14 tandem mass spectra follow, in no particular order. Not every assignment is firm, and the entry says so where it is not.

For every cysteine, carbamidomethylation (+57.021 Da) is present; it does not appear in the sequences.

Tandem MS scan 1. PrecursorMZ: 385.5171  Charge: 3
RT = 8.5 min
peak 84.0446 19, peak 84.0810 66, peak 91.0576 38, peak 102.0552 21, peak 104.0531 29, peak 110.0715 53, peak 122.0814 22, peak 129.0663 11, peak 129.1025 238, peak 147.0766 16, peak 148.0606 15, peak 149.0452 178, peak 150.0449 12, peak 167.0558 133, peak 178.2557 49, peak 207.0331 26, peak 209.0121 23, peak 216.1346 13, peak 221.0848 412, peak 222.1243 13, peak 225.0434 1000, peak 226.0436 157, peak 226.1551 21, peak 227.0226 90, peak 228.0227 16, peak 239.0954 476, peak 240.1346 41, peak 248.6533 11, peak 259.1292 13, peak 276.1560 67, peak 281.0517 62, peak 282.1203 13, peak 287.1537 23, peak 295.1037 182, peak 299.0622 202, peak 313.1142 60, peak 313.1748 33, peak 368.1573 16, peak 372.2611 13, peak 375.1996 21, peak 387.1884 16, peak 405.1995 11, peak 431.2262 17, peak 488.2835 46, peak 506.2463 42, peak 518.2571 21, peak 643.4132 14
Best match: SSKQSMTEKE - 0.90
Backbone bonds with an ion: 6 of 9
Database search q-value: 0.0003
Annotated peaks: 148.0606 -> y1 +E, 276.1560 -> y2 +K, 405.1995 -> y3 +E, 506.2463 -> y4 +T, 431.2262 -> b4, 518.2571 -> b5 +S, 259.1292 -> y2-17, 387.1884 -> y3-18, 147.0766 -> a2, 84.0446 -> E-18 immonium, 84.0810 -> K-17 immonium, 102.0552 -> E immonium, 104.0531 -> M immonium

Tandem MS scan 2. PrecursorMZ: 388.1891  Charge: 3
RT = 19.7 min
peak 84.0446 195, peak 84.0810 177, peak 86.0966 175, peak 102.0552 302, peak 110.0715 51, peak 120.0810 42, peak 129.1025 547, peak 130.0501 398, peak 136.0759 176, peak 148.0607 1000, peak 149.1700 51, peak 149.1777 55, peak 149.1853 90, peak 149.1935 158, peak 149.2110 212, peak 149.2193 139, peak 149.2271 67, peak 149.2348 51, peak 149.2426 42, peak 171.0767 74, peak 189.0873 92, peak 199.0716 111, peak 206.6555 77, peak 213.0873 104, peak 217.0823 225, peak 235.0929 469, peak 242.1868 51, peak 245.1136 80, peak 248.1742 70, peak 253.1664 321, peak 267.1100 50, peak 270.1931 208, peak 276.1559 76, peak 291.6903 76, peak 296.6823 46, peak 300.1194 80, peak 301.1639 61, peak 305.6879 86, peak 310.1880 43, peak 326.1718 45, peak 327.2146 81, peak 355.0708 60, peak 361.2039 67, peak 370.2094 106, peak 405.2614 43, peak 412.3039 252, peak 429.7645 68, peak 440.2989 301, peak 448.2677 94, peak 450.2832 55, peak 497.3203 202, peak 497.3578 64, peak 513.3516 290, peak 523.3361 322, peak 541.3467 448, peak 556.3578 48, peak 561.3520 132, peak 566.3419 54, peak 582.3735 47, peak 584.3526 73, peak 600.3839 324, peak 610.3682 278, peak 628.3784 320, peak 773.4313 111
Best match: KNFYVEHPE - 0.80 or other - 0.20
Annotated peaks: 148.0607 -> y1 +E, 245.1136 -> y2 +P, 130.0501 -> y1-18, 84.0446 -> E-18 immonium, 84.0810 -> K-17 immonium, 102.0552 -> E immonium, 110.0715 -> H immonium, 120.0810 -> F immonium, 136.0759 -> Y immonium

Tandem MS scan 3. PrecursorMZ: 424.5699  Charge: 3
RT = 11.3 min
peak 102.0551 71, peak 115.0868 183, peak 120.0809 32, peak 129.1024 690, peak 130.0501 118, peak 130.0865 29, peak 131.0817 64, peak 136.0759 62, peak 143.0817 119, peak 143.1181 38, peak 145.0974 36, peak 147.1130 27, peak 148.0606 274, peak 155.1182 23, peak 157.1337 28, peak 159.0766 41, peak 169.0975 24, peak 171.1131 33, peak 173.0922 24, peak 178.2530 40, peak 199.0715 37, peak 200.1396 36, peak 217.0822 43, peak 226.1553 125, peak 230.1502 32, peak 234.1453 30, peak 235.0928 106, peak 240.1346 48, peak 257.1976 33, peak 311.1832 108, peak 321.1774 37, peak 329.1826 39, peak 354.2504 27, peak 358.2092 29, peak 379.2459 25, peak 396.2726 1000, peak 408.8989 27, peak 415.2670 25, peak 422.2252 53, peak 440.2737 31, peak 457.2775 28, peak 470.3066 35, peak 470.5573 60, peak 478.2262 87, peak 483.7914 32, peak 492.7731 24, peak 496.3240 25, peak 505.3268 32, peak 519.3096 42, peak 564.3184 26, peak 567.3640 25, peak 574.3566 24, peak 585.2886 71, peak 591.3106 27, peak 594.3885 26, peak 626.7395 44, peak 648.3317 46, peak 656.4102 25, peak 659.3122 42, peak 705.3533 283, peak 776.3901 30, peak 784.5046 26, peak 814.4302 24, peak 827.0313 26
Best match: (-17.03)-QKQKKAALSASE - 0.90
Backbone bonds with an ion: 5 of 11
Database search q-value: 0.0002
Annotated peaks: 148.0606 -> y1 +E, 235.0928 -> y2 +S, 240.1346 -> b2 +(-17.03)-QK, 440.2737 -> b8^2+, 483.7914 -> b9^2+ +S, 519.3096 -> b10^2+ +A, 130.0501 -> y1-18, 217.0822 -> y2-18, 102.0551 -> E immonium

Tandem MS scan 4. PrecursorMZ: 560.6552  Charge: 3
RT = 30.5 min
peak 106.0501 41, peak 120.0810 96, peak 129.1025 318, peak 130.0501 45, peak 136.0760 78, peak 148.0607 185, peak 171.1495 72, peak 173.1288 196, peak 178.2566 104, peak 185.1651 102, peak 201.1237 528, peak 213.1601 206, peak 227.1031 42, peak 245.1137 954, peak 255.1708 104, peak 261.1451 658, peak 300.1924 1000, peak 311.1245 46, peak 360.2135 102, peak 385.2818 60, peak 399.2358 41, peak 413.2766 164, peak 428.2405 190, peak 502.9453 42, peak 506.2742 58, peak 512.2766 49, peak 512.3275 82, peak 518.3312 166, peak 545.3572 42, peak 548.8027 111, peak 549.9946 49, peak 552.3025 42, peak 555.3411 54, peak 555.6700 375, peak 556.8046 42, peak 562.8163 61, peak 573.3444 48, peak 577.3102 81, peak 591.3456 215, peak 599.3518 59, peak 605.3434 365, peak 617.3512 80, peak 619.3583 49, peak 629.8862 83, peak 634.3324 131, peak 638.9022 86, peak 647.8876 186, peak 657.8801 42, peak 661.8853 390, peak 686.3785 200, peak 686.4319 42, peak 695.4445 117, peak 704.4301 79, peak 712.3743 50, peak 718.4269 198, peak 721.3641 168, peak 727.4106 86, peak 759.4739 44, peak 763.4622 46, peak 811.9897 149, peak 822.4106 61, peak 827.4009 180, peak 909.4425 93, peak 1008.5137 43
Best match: VVKTHLRDM(+15.99)IILPE - 0.90
Backbone bonds with an ion: 5 of 13
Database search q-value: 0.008
Annotated peaks: 148.0607 -> y1 +E, 245.1137 -> y2 +P, 548.8027 -> b9^2+, 605.3434 -> b10^2+ +I, 661.8853 -> b11^2+ +I, 718.4269 -> b12^2+ +L, 130.0501 -> y1-18, 227.1031 -> y2-18, 171.1495 -> a2

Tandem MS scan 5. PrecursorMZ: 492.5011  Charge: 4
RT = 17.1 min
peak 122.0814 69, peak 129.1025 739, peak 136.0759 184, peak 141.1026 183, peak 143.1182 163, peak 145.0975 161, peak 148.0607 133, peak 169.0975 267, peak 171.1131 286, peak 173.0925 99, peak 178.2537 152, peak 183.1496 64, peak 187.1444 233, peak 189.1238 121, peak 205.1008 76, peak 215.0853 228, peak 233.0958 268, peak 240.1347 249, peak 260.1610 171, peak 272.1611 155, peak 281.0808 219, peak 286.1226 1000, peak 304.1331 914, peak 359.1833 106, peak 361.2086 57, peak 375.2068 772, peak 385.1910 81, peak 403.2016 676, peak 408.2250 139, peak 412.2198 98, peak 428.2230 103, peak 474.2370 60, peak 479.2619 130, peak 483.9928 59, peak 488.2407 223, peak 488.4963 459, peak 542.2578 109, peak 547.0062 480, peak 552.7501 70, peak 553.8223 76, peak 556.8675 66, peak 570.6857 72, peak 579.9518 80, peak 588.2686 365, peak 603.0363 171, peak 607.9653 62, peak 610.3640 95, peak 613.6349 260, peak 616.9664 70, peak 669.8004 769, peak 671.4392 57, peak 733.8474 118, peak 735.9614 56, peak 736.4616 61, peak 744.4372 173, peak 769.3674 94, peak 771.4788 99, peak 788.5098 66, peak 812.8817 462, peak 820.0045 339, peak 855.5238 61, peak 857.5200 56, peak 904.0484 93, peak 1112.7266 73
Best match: KTISAKYAEERDRAEAE - 0.99
Backbone bonds with an ion: 9 of 16
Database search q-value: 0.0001
Annotated peaks: 148.0607 -> y1 +E, 552.7501 -> y9^2+, 588.2686 -> y10^2+ +A, 669.8004 -> y11^2+ +Y, 733.8474 -> y12^2+ +K, 769.3674 -> y13^2+ +A, 812.8817 -> y14^2+ +S, 542.2578 -> y14^3+, 579.9518 -> y15^3+ +I, 613.6349 -> y16^3+ +T, 488.2407 -> p-17^4+, 272.1611 -> internal-ISA, 428.2230 -> internal-RAEA, 136.0759 -> Y immonium, 488.4963 -> p-17^4+ 13C

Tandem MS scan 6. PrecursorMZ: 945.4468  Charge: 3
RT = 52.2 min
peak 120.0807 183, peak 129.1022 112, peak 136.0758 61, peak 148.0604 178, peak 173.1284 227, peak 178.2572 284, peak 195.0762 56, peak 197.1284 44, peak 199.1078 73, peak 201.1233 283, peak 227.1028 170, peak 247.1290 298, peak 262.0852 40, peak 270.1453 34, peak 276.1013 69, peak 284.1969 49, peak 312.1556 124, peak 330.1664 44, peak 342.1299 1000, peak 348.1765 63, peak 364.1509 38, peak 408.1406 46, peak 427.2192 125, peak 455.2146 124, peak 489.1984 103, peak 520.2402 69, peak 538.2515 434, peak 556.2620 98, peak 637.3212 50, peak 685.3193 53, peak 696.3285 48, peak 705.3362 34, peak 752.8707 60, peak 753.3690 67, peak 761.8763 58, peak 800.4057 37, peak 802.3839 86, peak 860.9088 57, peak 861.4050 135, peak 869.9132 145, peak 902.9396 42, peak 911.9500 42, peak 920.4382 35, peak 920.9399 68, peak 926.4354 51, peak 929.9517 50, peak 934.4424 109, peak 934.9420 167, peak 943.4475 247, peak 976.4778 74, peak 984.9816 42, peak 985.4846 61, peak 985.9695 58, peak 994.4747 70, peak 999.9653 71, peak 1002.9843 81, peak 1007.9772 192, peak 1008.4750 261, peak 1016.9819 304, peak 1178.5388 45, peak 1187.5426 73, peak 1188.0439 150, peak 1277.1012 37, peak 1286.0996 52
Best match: QM(+15.99)AKDKVSLTCMITDFFPEDITVE - 0.80 or QMAKDKVSLTCM(+15.99)ITDFFPEDITVE - 0.10
Annotated peaks for the first candidate: 148.0604 -> y1 +E, 247.1290 -> y2 +V, 348.1765 -> y3 +T, 705.3362 -> y6 +EDI, 802.3839 -> y7 +P, 276.1013 -> b2 +QM(+15.99), 761.8763 -> b13^2+, 869.9132 -> b15^2+ +TD, 943.4475 -> b16^2+ +F, 1016.9819 -> b17^2+ +F, 1187.5426 -> b20^2+ +PED, 330.1664 -> y3-18, 800.4057 -> b7-17, 696.3285 -> b12-18^2+, 752.8707 -> b13-18^2+, 753.3690 -> b13-17^2+, 860.9088 -> b15-18^2+, 861.4050 -> b15-17^2+, 934.4424 -> b16-18^2+, 934.9420 -> b16-17^2+, 1007.9772 -> b17-18^2+, 1008.4750 -> b17-17^2+, 1178.5388 -> b20-18^2+, 1286.0996 -> b22-17^2+, 342.1299 -> internal-PED, 364.1509 -> internal-TDF, 455.2146 -> internal-PEDI, 489.1984 -> internal-FPED, 556.2620 -> internal-PEDIT, 120.0807 -> F immonium, 1188.0439 -> b20^2+ 13C

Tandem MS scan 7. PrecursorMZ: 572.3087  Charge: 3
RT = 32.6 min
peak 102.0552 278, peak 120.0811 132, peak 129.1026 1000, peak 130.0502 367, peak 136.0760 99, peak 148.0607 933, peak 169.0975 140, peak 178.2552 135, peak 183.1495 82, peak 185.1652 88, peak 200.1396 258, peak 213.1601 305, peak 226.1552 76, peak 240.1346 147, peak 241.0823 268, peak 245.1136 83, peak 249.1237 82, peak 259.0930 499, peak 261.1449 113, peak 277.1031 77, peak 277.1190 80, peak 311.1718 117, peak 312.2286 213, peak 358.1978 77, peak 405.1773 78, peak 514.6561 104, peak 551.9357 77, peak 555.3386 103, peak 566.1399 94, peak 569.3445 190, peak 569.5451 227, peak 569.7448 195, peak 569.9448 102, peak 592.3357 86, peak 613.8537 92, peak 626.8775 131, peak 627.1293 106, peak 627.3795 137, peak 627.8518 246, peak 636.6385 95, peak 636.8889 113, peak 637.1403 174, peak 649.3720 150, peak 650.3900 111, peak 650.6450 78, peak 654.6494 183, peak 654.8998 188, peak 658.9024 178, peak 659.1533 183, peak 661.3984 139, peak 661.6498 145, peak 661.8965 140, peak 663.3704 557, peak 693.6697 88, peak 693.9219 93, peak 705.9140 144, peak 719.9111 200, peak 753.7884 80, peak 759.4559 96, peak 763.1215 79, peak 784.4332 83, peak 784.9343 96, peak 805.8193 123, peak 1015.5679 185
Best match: FEQLRKVNPAAALEE - 0.99
Backbone bonds with an ion: 8 of 14
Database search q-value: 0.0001
Annotated peaks: 148.0607 -> y1 +E, 277.1031 -> y2 +E, 277.1190 -> b2 +FE, 405.1773 -> b3 +Q, 1015.5679 -> b8, 592.3357 -> b10^2+ +PA, 627.8518 -> b11^2+ +A, 663.3704 -> b12^2+ +A, 719.9111 -> b13^2+ +L, 784.4332 -> b14^2+ +E, 130.0502 -> y1-18, 259.0930 -> y2-18, 249.1237 -> a2, 240.1346 -> internal-PAA, 311.1718 -> internal-VNP, 102.0552 -> E immonium, 120.0811 -> F immonium, 784.9343 -> b14^2+ 13C

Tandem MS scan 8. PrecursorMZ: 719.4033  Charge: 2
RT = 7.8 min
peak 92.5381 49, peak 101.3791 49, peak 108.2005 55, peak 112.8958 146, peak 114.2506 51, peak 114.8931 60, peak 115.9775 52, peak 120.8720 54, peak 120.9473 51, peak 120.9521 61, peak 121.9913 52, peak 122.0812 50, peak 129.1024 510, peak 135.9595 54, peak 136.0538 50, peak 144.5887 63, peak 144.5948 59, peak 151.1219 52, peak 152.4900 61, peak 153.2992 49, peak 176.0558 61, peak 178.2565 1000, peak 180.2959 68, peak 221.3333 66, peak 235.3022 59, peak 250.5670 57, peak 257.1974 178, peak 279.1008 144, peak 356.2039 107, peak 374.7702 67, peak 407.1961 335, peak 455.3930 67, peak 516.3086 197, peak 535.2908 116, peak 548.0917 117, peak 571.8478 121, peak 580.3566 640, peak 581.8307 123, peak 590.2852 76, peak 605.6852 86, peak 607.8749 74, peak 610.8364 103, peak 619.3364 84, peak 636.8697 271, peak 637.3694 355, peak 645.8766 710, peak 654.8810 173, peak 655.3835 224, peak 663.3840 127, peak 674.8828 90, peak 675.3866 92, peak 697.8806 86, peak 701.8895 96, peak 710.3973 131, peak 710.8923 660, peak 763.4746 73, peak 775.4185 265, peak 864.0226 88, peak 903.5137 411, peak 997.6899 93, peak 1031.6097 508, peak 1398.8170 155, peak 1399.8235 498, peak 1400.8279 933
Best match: AQRQYKKKKME - 0.99
Backbone bonds with an ion: 6 of 10
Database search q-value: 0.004
Annotated peaks: 279.1008 -> y2 +ME, 407.1961 -> y3 +K, 535.2908 -> y4 +K, 663.3840 -> y5 +K, 356.2039 -> b3 +AQR, 775.4185 -> b6 +QYK, 903.5137 -> b7 +K, 1031.6097 -> b8 +K, 516.3086 -> b8^2+, 580.3566 -> b9^2+ +K, 645.8766 -> b10^2+ +M, 674.8828 -> y10-18^2+, 571.8478 -> b9-17^2+, 636.8697 -> b10-18^2+, 637.3694 -> b10-17^2+, 710.3973 -> p-18^2+, 710.8923 -> p-17^2+, 257.1974 -> internal-KK, 675.3866 -> y10-18^2+ 13C

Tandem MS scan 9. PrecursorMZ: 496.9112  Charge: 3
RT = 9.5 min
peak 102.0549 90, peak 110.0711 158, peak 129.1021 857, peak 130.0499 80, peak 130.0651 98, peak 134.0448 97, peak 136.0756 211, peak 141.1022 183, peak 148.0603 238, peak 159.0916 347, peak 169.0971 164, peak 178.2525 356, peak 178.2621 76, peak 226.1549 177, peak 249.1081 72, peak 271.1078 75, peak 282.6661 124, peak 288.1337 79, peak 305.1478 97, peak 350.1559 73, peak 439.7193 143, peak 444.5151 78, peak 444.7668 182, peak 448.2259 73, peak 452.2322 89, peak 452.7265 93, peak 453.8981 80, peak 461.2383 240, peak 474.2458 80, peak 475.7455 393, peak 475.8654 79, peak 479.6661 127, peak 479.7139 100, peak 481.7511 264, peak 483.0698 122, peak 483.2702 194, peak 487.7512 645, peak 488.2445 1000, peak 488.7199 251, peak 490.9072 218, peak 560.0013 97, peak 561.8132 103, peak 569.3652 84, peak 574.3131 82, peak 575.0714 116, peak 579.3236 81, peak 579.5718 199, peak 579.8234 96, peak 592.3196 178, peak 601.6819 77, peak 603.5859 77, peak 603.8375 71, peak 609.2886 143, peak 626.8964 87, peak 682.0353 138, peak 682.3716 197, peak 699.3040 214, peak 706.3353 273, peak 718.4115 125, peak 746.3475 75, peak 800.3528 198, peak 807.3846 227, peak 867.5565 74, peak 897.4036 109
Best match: RKGYSPTHREEE - 0.90
Backbone bonds with an ion: 4 of 11
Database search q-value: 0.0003
Annotated peaks: 148.0603 -> y1 +E, 699.3040 -> y5, 350.1559 -> y5^2+, 800.3528 -> y6 +T, 897.4036 -> y7 +P, 592.3196 -> b5, 130.0499 -> y1-18, 574.3131 -> b5-18, 490.9072 -> p-18^3+, 102.0549 -> E immonium, 110.0711 -> H immonium, 136.0756 -> Y immonium

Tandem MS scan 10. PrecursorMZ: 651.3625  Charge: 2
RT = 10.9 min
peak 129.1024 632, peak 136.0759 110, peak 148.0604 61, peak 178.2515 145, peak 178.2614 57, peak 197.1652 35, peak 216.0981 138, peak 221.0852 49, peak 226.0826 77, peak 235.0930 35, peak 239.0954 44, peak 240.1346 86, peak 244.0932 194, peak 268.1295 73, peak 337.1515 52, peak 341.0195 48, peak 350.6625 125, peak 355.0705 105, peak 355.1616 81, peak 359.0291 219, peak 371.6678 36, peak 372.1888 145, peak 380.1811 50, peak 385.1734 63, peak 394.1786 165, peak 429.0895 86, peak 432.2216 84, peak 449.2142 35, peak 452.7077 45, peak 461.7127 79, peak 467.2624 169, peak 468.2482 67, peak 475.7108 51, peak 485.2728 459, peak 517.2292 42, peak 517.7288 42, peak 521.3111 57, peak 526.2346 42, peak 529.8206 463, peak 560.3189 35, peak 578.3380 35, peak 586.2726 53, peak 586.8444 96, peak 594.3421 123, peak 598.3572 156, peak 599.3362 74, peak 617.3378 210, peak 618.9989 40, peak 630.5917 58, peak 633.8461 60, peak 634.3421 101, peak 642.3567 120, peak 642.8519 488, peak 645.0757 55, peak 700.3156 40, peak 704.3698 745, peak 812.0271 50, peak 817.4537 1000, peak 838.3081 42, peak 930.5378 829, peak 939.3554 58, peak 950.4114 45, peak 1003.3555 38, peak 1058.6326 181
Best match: NEKLISGKRQE - 0.99
Backbone bonds with an ion: 9 of 10
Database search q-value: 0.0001
Annotated peaks: 148.0604 -> y1 +E, 432.2216 -> y3 +RQ, 560.3189 -> y4 +K, 617.3378 -> y5 +G, 704.3698 -> y6 +S, 817.4537 -> y7 +I, 930.5378 -> y8 +L, 1058.6326 -> y9 +K, 529.8206 -> y9^2+, 594.3421 -> y10^2+ +E, 244.0932 -> b2 +NE, 372.1888 -> b3 +K, 485.2728 -> b4 +L, 598.3572 -> b5 +I, 521.3111 -> y9-17^2+, 226.0826 -> b2-18, 355.1616 -> b3-17, 467.2624 -> b4-18, 468.2482 -> b4-17, 216.0981 -> a2, 642.3567 -> p-18^2+, 642.8519 -> p-17^2+

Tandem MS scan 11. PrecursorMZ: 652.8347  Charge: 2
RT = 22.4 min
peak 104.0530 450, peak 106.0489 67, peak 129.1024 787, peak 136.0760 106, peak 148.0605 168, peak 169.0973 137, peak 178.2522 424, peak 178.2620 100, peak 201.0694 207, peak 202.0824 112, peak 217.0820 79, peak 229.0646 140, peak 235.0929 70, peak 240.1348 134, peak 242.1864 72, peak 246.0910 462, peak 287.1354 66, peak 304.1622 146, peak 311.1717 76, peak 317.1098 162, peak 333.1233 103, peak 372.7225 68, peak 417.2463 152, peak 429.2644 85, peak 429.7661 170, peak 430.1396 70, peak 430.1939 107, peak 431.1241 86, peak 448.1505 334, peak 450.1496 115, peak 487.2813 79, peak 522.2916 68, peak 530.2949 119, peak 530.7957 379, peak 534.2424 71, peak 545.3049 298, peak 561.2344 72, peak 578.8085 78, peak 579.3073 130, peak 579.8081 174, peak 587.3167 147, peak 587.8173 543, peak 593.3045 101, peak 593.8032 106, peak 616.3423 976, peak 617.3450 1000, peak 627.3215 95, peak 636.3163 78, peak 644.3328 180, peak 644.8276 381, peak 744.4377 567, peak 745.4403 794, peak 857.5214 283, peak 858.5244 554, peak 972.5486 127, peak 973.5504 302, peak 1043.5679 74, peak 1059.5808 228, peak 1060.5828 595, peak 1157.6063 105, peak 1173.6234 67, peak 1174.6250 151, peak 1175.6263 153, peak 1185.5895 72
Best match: MNSDLKAQLRE - 0.99
Backbone bonds with an ion: 10 of 10
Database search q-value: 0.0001
Annotated peaks: 148.0605 -> y1 +E, 304.1622 -> y2 +R, 417.2463 -> y3 +L, 545.3049 -> y4 +Q, 616.3423 -> y5 +A, 744.4377 -> y6 +K, 372.7225 -> y6^2+, 857.5214 -> y7 +L, 429.2644 -> y7^2+, 972.5486 -> y8 +D, 1059.5808 -> y9 +S, 530.2949 -> y9^2+, 1173.6234 -> y10 +N, 587.3167 -> y10^2+, 246.0910 -> b2 +MN, 333.1233 -> b3 +S, 448.1505 -> b4 +D, 561.2344 -> b5 +L, 1157.6063 -> b10, 579.3073 -> b10^2+, 287.1354 -> y2-17, 229.0646 -> b2-17, 430.1396 -> b4-18, 431.1241 -> b4-17, 317.1098 -> internal-NSD, 430.1939 -> internal-NSDL, 104.0530 -> M immonium, 579.8081 -> b10^2+ 13C

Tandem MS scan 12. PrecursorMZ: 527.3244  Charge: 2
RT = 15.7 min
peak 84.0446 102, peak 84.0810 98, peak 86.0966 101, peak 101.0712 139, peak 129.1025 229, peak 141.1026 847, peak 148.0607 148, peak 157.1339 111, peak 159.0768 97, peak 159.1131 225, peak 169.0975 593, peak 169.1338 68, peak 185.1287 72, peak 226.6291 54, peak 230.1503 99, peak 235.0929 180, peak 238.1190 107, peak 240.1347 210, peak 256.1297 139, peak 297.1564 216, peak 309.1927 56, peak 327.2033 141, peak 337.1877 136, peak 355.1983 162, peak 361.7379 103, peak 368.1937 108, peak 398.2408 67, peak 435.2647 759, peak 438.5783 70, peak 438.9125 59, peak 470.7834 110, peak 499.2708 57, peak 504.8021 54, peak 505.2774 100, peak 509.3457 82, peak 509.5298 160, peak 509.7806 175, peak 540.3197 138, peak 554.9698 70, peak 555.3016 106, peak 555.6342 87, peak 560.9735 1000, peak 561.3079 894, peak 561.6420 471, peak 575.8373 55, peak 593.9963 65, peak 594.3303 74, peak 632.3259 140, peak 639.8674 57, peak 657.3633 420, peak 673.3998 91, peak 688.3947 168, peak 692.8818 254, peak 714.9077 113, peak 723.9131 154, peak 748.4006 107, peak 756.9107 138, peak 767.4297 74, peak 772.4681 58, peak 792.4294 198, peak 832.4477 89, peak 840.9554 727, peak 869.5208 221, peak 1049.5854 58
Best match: LAPVQRKIE - 0.90
Backbone bonds with an ion: 5 of 8
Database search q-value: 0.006
Annotated peaks: 148.0607 -> y1 +E, 673.3998 -> y5, 772.4681 -> y6 +V, 869.5208 -> y7 +P, 435.2647 -> y7^2+, 470.7834 -> y8^2+ +A, 185.1287 -> b2 +LA, 157.1339 -> a2, 84.0446 -> E-18 immonium, 84.0810 -> K-17 immonium, 86.0966 -> L/I immonium, 101.0712 -> Q immonium

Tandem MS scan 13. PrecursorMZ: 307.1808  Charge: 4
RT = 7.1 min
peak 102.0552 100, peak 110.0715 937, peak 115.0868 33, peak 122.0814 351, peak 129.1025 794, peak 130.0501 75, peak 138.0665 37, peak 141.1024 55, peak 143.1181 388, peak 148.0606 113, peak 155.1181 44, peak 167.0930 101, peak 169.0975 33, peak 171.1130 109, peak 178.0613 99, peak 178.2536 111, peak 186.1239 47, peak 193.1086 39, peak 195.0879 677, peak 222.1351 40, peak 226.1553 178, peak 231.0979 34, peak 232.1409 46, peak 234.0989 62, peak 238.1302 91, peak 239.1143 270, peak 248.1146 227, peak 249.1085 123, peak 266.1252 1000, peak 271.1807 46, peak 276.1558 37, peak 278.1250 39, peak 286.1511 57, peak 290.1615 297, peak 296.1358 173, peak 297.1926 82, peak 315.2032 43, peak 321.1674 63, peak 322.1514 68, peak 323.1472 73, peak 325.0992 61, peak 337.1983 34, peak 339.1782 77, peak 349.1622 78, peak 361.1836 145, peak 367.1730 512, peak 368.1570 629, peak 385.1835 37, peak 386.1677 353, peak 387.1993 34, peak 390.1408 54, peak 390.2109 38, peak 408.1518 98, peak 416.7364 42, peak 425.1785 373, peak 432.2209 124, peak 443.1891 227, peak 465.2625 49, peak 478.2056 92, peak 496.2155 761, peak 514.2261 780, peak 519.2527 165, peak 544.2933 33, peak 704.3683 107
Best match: PKAPKGKSAGRE - 0.90
Backbone bonds with an ion: 8 of 11
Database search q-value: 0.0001
Annotated peaks: 148.0606 -> y1 +E, 361.1836 -> y3 +GR, 432.2209 -> y4 +A, 519.2527 -> y5 +S, 704.3683 -> y7 +GK, 416.7364 -> y8^2+ +K, 465.2625 -> y9^2+ +P, 226.1553 -> b2 +PK, 297.1926 -> b3 +A, 130.0501 -> y1-18, 286.1511 -> y2-18, 102.0552 -> E immonium

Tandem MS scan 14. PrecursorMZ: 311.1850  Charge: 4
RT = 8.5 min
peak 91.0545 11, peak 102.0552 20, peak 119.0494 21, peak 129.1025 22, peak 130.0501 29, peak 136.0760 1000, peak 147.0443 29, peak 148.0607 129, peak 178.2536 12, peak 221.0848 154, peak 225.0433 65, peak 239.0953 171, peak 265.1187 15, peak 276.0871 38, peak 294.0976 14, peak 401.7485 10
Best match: RQRKIRQQE - 0.60 or other - 0.40
Annotated peaks: 148.0607 -> y1 +E, 130.0501 -> y1-18, 102.0552 -> E immonium

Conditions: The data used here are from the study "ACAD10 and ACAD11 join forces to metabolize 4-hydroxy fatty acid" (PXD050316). Sample species: Homo sapiens. The study examines how ACAD10 and ACAD11 metabolize 4-hydroxy fatty acids and how ACAD10 is internally cleaved during maturation. This dataset contains proteomic analysis of HA-tagged ACAD10 pulled down from HepG2 cells, used to map the internal cleavage site of ACAD10 by searching with trypsin or GluC (semi-specific) digestion settings. Experimental condition: material: cell lysate affinity pull-down; extract: anti-HA pull-down. The digesting enzyme was Glu-C. Instrument: Orbitrap Fusion Lumos, HCD.